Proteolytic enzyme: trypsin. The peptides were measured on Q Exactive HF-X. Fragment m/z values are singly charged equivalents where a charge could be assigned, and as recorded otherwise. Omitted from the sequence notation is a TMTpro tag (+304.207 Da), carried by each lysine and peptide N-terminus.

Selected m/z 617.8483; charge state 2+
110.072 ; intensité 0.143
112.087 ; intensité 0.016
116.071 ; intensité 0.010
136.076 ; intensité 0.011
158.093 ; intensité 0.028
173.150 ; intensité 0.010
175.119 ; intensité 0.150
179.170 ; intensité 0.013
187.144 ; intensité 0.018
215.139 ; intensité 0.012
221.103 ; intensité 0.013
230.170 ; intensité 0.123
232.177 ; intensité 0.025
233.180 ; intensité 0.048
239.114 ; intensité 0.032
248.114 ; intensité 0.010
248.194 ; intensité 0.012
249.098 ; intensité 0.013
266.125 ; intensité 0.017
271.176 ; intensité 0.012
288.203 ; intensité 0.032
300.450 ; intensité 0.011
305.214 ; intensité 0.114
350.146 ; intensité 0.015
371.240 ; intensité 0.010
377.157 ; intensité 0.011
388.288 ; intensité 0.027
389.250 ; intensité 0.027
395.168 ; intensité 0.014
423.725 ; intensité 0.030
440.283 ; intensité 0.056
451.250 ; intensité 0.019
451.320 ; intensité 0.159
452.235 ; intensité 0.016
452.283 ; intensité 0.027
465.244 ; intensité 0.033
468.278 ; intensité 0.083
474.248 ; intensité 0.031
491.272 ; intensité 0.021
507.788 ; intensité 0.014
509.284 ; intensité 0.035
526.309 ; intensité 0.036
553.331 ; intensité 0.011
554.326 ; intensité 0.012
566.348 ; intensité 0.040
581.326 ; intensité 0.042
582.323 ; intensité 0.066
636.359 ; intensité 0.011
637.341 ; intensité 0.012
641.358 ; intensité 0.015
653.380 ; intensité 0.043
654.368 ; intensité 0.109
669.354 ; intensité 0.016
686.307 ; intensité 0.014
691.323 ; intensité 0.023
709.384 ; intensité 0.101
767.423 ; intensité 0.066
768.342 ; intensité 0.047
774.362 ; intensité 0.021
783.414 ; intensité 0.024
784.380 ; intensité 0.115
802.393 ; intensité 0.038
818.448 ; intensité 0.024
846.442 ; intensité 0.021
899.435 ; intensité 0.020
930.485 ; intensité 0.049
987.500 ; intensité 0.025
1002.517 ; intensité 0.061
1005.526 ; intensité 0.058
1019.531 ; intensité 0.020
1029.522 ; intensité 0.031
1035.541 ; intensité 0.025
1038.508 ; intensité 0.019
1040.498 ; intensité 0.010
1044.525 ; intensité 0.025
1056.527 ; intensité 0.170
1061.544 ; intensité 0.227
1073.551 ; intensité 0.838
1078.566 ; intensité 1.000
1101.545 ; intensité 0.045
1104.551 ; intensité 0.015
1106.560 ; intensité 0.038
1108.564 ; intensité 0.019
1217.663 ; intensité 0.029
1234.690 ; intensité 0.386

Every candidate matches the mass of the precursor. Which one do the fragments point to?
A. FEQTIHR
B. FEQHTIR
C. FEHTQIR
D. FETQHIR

FEQHTIR, option B. Tally of matched b and y ions: 7 for A, 12 for B, 7 for C and 8 for D.

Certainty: very strong
Assignments: precursor+ 1234.690; y1+ 175.119; imm H 110.072; cleaved tag 305.214; y5+ 654.368; b3+ 709.384; b2+ 581.326; y4+ 526.309; y4-NH3+ 509.284; b5-H2O++ 465.244; y2+ 288.203; b5++ 474.248; b4++ 423.725; y1-NH3+ 158.093; b1+ 452.283; y3+ 389.250; y6+ 783.414; a4+ 818.448; b4+ 846.442; imm R-NH3 112.087; y5-NH3+ 637.341; y2-NH3+ 271.176; a2+ 553.331; y5-H2O+ 636.359; y3-H2O+ 371.240